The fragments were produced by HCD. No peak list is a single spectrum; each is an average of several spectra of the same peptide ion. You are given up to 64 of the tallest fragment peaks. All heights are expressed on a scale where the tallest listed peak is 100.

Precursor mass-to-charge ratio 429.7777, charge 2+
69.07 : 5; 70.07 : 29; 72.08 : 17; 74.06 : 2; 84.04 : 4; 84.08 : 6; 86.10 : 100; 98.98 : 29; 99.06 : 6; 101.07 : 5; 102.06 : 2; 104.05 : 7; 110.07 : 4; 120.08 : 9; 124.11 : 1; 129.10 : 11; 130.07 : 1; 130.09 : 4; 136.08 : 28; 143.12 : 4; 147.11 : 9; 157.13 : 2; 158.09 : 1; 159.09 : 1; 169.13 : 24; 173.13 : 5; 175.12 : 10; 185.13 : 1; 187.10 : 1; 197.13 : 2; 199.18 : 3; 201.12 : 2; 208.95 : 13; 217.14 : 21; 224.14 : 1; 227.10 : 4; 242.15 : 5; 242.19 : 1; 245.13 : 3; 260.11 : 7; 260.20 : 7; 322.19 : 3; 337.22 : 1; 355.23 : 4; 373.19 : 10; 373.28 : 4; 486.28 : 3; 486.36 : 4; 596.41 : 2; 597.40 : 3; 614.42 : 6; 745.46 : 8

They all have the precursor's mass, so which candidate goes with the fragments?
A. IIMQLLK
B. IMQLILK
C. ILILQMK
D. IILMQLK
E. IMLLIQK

B, namely IMQLILK.

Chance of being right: 99%
Interpreted peaks:
84.04	imm Q-NH3
84.08	imm K-NH3
86.10	imm L/I
101.07	imm Q
104.05	imm M
129.10	y1-H2O
130.09	y1-NH3
147.11	y1
217.14	a2
242.15	internal QL
242.19	y2-H2O
245.13	b2
260.11	internal MQ
260.20	y2
355.23	internal QLI
373.19	b3
373.28	y3
486.28	b4
486.36	y4
597.40	y5-NH3
614.42	y5
745.46	y6